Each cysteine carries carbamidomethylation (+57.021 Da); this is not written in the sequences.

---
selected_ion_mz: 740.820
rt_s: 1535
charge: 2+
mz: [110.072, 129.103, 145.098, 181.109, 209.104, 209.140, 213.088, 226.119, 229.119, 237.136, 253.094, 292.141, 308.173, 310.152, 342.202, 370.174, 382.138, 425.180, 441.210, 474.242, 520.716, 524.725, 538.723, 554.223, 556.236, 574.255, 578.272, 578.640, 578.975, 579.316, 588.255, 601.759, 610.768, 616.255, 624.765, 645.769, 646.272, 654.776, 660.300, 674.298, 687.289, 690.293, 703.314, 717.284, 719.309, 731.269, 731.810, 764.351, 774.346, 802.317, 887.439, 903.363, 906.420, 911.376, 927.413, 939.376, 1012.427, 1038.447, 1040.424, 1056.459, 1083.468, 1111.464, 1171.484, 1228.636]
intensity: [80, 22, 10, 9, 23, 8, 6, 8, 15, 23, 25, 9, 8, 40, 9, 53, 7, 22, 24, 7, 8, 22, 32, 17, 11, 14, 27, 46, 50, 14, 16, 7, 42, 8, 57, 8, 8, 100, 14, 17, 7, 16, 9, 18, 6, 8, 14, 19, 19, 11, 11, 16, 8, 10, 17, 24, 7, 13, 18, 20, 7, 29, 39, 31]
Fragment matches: {"370.17": "y3", "441.21": "y4", "578.27": "y5", "764.35": "y6", "927.41": "y7", "1056.46": "y8", "1171.48": "y9", "654.78": "y10++", "690.29": "y11++", "310.15": "b3", "425.18": "b4", "554.22": "b5", "717.28": "b6", "903.36": "b7", "1040.42": "b8", "520.72": "b8++", "1111.46": "b9", "556.24": "b9++", "624.77": "b10++", "674.30": "b11++", "1038.45": "y8-H2O", "645.77": "y10-H2O++", "292.14": "b3-H2O", "145.10": "a2", "1012.43": "a8", "1083.47": "a9", "731.81": "parent-H2O++", "181.11": "internal AH-CO", "209.10": "internal AH", "209.14": "internal HV-CO", "237.14": "internal HV", "253.09": "internal HD", "308.17": "internal AHV", "382.14": "internal HDE", "616.26": "internal EYWH", "110.07": "imm. H", "646.27": "y10-H2O++ iso1"}
Matches:
  TAHDEYWHAHVD, confident, 99%
Mods: none; Calculated monoisotopic mass: 1479.6167 Da; Explained intensity: 64%; Taxon: Homo sapiens; Order taken from the database: none

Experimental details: Sample: Homo sapiens. Peptide fragmentation: HCD.